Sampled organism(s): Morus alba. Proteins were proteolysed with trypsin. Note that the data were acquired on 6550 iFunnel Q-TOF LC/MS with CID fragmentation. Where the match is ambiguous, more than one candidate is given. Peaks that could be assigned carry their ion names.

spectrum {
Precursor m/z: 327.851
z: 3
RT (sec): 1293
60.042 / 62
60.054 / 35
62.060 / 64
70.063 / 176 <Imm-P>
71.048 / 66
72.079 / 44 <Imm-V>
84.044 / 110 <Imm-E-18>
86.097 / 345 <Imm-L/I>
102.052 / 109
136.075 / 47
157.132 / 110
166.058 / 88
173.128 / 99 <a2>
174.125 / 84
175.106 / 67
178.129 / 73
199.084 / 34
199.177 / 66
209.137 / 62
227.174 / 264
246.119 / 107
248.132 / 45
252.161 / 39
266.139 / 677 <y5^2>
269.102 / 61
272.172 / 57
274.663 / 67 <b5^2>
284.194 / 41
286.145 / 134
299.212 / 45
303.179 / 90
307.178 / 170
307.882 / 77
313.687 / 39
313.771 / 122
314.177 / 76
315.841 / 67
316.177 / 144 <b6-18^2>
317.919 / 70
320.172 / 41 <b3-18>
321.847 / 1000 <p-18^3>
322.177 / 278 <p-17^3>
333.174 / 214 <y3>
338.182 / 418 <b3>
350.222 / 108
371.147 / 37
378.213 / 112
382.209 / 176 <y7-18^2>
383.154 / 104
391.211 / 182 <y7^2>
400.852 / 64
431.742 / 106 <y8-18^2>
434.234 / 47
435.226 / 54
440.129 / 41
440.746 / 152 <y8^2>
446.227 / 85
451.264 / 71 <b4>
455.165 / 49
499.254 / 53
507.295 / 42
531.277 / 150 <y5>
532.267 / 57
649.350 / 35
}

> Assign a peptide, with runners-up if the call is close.
- TVHIPTGEK (confidence 0.98)

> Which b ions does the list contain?
b3, b4 and b5.

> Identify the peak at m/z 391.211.
The m/z 391.211 peak is y7^2, meaning the last 7 residues (HIPTGEK), charge 2+.

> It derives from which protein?
Aconitate hydratase (L484_001993, W9RLC6, Morus notabilis), residues 786 to 794.

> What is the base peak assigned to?
It is p-18^3 at m/z 321.847: the whole peptide after loss of water.